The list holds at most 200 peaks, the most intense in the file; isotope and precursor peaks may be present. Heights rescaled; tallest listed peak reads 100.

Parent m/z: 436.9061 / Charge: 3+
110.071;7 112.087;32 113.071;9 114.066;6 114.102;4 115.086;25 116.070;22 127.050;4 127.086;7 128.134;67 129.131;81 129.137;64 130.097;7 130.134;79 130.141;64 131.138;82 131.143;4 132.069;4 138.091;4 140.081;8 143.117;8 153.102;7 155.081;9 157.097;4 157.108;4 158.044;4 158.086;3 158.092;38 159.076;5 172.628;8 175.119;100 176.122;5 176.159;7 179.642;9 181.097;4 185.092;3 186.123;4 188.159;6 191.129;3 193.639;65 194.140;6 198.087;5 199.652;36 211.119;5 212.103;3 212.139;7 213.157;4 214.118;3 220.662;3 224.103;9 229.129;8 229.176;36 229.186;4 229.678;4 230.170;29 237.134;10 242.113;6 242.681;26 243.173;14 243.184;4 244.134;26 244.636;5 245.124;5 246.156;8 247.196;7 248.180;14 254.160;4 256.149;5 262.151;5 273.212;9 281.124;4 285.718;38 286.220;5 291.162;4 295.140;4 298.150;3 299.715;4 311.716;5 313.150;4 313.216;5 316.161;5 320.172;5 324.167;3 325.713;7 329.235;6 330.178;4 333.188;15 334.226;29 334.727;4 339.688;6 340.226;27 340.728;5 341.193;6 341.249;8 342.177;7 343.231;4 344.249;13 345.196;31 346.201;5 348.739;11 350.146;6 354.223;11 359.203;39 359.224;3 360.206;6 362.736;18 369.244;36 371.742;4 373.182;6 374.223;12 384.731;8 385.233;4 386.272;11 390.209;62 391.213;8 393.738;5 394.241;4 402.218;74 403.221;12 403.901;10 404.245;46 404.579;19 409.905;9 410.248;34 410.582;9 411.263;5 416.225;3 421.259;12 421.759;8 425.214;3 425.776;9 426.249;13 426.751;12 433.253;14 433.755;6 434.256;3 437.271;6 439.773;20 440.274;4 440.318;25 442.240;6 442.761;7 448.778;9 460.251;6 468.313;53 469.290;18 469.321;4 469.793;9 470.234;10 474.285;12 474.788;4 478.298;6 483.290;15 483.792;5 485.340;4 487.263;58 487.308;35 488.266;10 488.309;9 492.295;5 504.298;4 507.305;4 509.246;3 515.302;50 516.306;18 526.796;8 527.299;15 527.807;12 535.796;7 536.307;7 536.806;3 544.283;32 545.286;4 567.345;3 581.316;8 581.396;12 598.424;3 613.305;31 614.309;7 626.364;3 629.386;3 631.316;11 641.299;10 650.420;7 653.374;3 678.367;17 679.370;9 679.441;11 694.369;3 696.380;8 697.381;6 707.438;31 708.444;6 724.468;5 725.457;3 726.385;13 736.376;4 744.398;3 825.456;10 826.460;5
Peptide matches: {"(tmt)-RVLS(ph)GPGSAR": 0.99}
Calculated mass: 1307.6914 Da | Error: +3.9 ppm | Bond coverage: 9 of 9 | From protein: Caspase recruitment domain-containing protein 10 (CARD10, Q9BWT7) | Protein positions: 635-644 | Species: Homo sapiens | Measured neutral mass: 1307.696 Da
Fragment ions:
- 112.09: immonium R-NH3
- 128.13: reporter ion
- 129.13: reporter ion
- 129.14: reporter ion
- 130.13: reporter ion
- 130.14: reporter ion
- 131.14: reporter ion
- 131.14: reporter ion
- 157.11: y1-H2O
- 158.09: y1-NH3
- 175.12: y1
- 176.12: y1+i
- 193.64: b1(2+)
- 194.14: b1(2+)+i
- 212.10: GPG internal
- 224.10: PGS-H2O internal
- 229.13: y2-NH3
- 230.17: intact tag
- 242.11: PGS internal
- 243.17: b2(2+)
- 244.13: y5(2+)
- 244.64: y5(2+)+i
- 246.16: y2
- 299.72: b3(2+)
- 313.15: PGSA internal
- 316.16: y3-NH3
- 333.19: y3
- 334.23: b4-H3PO4(2+)
- 334.73: b4-H3PO4(2+)+i
- 362.74: b5-H3PO4(2+)
- 373.18: y4-NH3
- 386.27: b1
- 390.21: y4
- 391.21: y4+i
- 404.25: p-H3PO4(3+)
- 404.58: p-H3PO4(3+)+i
- 411.26: b6-H3PO4(2+)
- 439.77: b7-H3PO4(2+)
- 440.27: b7-H3PO4(2+)+i
- 460.25: b6(2+)
- 468.31: b2-NH3
- 470.23: y5-NH3
- 483.29: b8-H3PO4(2+)
- 483.79: b8-H3PO4(2+)+i
- 485.34: b2
- 487.26: y5
- 488.27: y5+i
- 544.28: y6
- 545.29: y6+i
- 581.40: b3-NH3
- 598.42: b3
- 613.31: y7-H3PO4
- 614.31: y7-H3PO4+i
- 724.47: b5-H3PO4
- 726.39: y8-H3PO4
- 825.46: y9-H3PO4
- 826.46: y9-H3PO4+i

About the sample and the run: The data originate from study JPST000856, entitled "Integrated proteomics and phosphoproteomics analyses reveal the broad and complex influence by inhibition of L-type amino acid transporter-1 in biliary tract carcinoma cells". Origin (species): Homo sapiens. Proteins were subjected to digestion with trypsin. Spectra were acquired on Q Exactive.